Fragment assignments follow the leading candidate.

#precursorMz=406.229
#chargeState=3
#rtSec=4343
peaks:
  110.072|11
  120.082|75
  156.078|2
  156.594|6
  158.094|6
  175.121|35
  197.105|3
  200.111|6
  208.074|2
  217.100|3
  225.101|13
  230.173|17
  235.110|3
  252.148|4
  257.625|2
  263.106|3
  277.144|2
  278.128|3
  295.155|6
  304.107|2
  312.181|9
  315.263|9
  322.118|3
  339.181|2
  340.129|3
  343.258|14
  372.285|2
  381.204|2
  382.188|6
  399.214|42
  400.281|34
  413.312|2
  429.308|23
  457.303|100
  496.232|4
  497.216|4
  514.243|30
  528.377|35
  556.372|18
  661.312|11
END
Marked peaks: 175.121 y(1) +R | 312.181 y(2) +H | 156.594 y(2)++ | 399.214 y(3) +S | 200.111 y(3)++ | 514.243 y(4) +D | 257.625 y(4)++ | 661.312 y(5) +F | 343.258 b(1) +[+229.1629]-L | 400.281 b(2) +G | 457.303 b(3) +G | 556.372 b(4) +V | 158.094 y(1)-NH3 | 295.155 y(2)-NH3 | 381.204 y(3)-H2O | 382.188 y(3)-NH3 | 496.232 y(4)-H2O | 497.216 y(4)-NH3 | 315.263 a(1) | 372.285 a(2) | 429.308 a(3) | 528.377 a(4) | 197.105 int SH-CO | 225.101 int SH | 235.110 int FD-CO | 263.106 int FD | 322.118 int DSH-H2O | 340.129 int DSH | 110.072 imm H | 120.082 imm F | 230.173 cleaved tag
Potential peptides:
  [+229.1629]-LGGVFDSHR (99%)
Matched intensity: 96%
Organism: Desulfitobacterium hafniense
Measured neutral mass: 1215.665 Da
Residues the ladder does not order: none

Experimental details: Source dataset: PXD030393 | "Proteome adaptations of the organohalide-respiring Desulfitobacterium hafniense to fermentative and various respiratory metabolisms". Species sampled: Desulfitobacterium hafniense DCB-2. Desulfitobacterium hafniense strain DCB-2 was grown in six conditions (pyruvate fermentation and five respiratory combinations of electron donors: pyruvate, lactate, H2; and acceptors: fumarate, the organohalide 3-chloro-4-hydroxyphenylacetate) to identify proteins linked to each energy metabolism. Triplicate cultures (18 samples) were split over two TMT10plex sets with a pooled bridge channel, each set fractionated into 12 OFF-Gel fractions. Conditions of this sample: strain: DCB-2; material: cells; extract: OFF-Gel peptide fraction; fraction: 10. Proteins were digested with trypsin. Instrument and fragmentation method: Orbitrap Fusion Lumos, HCD.